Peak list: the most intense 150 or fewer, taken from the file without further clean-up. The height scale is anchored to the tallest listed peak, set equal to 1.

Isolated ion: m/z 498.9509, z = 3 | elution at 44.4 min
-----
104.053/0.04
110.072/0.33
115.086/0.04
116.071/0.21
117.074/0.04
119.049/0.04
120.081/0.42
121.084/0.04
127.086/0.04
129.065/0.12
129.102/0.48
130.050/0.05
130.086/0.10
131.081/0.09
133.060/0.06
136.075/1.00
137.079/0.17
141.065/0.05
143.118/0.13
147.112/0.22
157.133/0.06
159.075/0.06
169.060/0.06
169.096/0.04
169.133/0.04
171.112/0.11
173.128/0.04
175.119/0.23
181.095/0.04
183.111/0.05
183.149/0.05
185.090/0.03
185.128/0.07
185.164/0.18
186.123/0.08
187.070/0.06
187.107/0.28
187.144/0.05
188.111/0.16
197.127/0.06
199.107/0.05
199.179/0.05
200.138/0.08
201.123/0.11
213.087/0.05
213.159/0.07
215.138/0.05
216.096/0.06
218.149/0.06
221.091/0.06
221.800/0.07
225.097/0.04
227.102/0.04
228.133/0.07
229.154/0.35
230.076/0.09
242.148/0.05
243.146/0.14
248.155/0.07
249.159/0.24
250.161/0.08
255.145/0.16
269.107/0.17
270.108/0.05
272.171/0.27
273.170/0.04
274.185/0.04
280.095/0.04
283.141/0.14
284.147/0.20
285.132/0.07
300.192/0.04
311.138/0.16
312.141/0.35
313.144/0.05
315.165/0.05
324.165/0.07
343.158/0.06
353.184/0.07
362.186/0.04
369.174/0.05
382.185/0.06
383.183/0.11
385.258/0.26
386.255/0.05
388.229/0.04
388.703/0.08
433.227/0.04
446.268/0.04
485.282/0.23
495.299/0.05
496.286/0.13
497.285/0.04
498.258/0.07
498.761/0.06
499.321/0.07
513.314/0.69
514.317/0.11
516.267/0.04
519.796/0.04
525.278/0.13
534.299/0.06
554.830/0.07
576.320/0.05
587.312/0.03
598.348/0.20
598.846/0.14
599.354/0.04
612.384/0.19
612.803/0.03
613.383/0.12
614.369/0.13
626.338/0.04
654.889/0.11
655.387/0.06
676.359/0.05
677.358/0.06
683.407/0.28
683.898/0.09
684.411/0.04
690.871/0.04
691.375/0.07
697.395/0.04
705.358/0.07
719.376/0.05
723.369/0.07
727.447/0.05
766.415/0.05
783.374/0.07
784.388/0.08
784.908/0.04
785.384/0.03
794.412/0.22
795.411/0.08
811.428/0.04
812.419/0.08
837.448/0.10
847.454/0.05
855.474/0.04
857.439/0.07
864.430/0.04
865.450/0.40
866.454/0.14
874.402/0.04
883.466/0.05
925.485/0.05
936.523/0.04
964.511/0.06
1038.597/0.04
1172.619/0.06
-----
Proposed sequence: EGLSRPTAAVQLPR
Estimated confidence: near certain
PTMs: none | Mass error: -0.4 ppm | Bonds covered: 9 of 13 | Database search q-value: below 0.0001 | Protein: MRN complex-interacting protein (MRNIP, Q6NTE8) | Location: 274-287 | Precursor neutral mass: 1493.831 Da
Assigned peaks:
ion	m/z
y1+ +R	175.119
y2+ +P	272.171
y3+ +L	385.258
y4+ +Q	513.314
y5+ +V	612.384
y6+ +A	683.407
y10++	554.830
y11++ +S	598.348
y12++ +L	654.889
b2+ +EG	187.070
b8+	812.419
b9+ +A	883.466
y2-NH3+	255.145
y4-H2O+	495.299
y4-NH3+	496.286
b2-H2O+	169.060
b4-H2O+	369.174
b5-H2O+	525.278
b7-H2O+	723.369
b7-H2O++	362.186
b8-H2O+	794.412
b9-H2O+	865.450
b9-H2O++	433.227
b10-H2O+	964.511
a2+	159.075
internal AAV	242.148
y4-NH3+ isotope	497.285
y4+ isotope	514.317
y11++ isotope	598.846
y11++ 2nd isotope	599.354
y5+ isotope	613.383
y12++ isotope	655.387
y6+ isotope	684.411
b8-H2O+ isotope	795.411
b9-H2O+ isotope	866.454

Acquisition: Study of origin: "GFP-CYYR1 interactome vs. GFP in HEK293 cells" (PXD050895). Sample source (organism): Homo sapiens. The sample: strain: HEK293; material: cell lysate; extract: GFP-Trap affinity pull-down. The sample was digested using trypsin. Fragmentation by HCD; spectra measured on Q Exactive HF-X.